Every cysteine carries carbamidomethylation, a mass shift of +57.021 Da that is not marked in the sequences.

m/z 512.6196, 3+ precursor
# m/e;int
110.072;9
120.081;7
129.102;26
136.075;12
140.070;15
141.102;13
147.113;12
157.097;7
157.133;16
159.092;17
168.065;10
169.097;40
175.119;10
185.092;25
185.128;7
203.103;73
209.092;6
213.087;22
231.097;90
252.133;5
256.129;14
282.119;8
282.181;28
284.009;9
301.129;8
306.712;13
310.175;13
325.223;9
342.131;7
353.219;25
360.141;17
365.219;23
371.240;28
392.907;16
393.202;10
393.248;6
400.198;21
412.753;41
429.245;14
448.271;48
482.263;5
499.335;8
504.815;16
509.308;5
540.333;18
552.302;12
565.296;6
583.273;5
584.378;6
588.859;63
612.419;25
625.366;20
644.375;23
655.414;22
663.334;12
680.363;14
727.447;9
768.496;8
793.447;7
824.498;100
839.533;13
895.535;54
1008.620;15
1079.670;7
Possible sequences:
1. TEEPAIAPDLKPVR | 0.99
PTMs: none
Bond coverage: 11 of 13
Peak annotations: y1+ 175.119 | y3+ 371.240 | y4+ 499.335 | y5+ 612.419 | y5++ 306.712 | y6+ 727.447 | y7+ 824.498 | y7++ 412.753 | y8+ 895.535 | y8++ 448.271 | y9+ 1008.620 | y9++ 504.815 | y10++ 540.333 | y11++ 588.859 | y11+++ 392.907 | b2+ 231.097 | b3+ 360.141 | y12-H2O++ 644.375 | b2-H2O+ 213.087 | b3-H2O+ 342.131 | a2+ 203.103 | internal PA-CO 141.102 | internal AI-CO 157.133 | internal PA 169.097 | internal AI 185.128 | internal PAI 282.181 | internal KPV 325.223 | internal PAIA 353.219 | internal PAIAPD 565.296

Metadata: This one is from Homo sapiens. Fragmentation technique: HCD.